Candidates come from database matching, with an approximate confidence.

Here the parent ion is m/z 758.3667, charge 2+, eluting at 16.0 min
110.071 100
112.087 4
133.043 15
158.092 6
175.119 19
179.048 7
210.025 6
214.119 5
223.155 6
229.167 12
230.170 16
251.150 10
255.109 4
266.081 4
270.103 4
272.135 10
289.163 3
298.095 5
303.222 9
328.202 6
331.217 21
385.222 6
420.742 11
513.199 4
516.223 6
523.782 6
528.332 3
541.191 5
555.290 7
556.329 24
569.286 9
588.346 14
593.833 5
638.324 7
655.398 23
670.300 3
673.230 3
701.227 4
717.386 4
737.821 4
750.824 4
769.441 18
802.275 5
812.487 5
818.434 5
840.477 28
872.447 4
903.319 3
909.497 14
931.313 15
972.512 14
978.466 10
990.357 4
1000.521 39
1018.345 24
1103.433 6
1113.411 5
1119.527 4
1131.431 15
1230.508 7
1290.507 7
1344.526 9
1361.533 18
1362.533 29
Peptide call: [TMT6plex]-TPGAVNAC[Carbamidomethyl]HLSC[Carbamidomethyl] (confidence 0.99)
Elemental formula: C59[13C]4H103N18[15N]O20S2; Explained intensity: 45%; Bonds covered: 9 of 11; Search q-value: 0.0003; Organism: Homo sapiens; Observed mass: 1514.719 Da; Order taken from the database: P2-A4
Interpreted peaks:
110.071 100 H immonium
112.087 4 ?
133.043 15 C(cam) immonium
158.092 6 ?
175.119 19 ?
179.048 7 y1
210.025 6 ?
214.119 5 internal VN
223.155 6 internal HL-CO
229.167 12 ?
230.170 16 cleaved tag
251.150 10 internal HL
255.109 4 ?
266.081 4 y2
270.103 4 internal C[Carbamidomethyl]H-CO
272.135 10 ?
289.163 3 ?
298.095 5 internal C[Carbamidomethyl]H
303.222 9 a1
328.202 6 ?
331.217 21 b1
385.222 6 ?
420.742 11 ?
513.199 4 ?
516.223 6 y4
523.782 6 ?
528.332 3 a4
541.191 5 ?
555.290 7 ?
556.329 24 b4
569.286 9 b9^2
588.346 14 ?
593.833 5 ?
638.324 7 ?
655.398 23 b5
670.300 3 ?
673.230 3 ?
701.227 4 ?
717.386 4 ?
737.821 4 ?
750.824 4 ?
769.441 18 b6
802.275 5 ?
812.487 5 a7
818.434 5 ?
840.477 28 b7
872.447 4 ?
903.319 3 ?
909.497 14 ?
931.313 15 ?
972.512 14 ?
978.466 10 ?
990.357 4 ?
1000.521 39 ?
1018.345 24 ?
1103.433 6 ?
1113.411 5 ?
1119.527 4 ?
1131.431 15 ?
1230.508 7 ?
1290.507 7 ?
1344.526 9 ?
1361.533 18 ?
1362.533 29 ?

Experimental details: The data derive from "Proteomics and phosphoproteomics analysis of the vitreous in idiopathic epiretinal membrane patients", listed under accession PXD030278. In terms of species, the sample is from Homo sapiens. Conditions of this sample: material: vitreous humor. Peptides were produced with trypsin as the protease. Note that the data were acquired on Orbitrap Exploris 480 with HCD fragmentation.